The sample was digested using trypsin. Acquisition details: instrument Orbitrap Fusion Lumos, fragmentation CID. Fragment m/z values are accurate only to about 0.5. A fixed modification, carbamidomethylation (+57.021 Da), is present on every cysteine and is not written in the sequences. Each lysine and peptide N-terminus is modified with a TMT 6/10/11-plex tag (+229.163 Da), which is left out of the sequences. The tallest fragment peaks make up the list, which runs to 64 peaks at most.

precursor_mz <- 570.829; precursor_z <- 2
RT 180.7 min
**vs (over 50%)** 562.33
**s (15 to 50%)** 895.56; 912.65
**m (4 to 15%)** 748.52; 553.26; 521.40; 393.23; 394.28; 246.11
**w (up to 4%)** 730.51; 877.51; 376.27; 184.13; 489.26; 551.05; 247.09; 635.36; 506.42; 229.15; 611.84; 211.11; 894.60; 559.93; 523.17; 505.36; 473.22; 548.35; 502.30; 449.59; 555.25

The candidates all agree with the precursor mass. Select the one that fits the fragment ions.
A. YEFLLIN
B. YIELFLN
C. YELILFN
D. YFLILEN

B fits best. Ion types: b and y; matched: 4 for A, 6 for B, 4 for C and 2 for D.

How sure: probable, 95%
Fragment matches:
246.11 y2
895.56 b5
376.27 y3-NH3
489.26 y4-NH3
877.51 b5-H2O
393.23 y3 or b1
748.52 b4 or y6